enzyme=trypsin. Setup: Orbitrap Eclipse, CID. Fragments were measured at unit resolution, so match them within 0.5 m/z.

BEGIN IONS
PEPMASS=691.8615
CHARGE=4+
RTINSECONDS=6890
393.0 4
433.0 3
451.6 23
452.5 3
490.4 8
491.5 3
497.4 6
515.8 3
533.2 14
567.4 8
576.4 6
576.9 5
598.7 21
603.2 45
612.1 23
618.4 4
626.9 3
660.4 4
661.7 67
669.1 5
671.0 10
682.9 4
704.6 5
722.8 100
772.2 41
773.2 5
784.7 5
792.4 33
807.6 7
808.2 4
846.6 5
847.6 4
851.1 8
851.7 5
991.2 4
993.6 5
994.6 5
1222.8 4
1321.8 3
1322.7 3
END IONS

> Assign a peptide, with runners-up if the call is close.
  (+304.21)-GTLQC(+57.02)EASAVPSAEFQWFK(+304.21) (prob. 0.99)

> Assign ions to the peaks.
722.8	y9++
661.7	b10++
603.2	b9-H2O++
772.2	y10++
612.1	b9++
451.6	y1
598.7	y2
533.2	b7++
851.1	y12++
807.6	y11++
993.6	b6
784.7	y3
846.6	b5-H2O
704.6	b4
393.0	y3++
1222.8	b9
991.2	b16++
452.5	y1 13C
1321.8	b10

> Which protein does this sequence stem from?
Neurotrimin (Ntm, Q99PJ0), residues 239 to 257.

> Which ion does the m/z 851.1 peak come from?
The ion y12++ accounts for m/z 851.1: the last 12 residues (SAVPSAEFQWFK), charge 2+.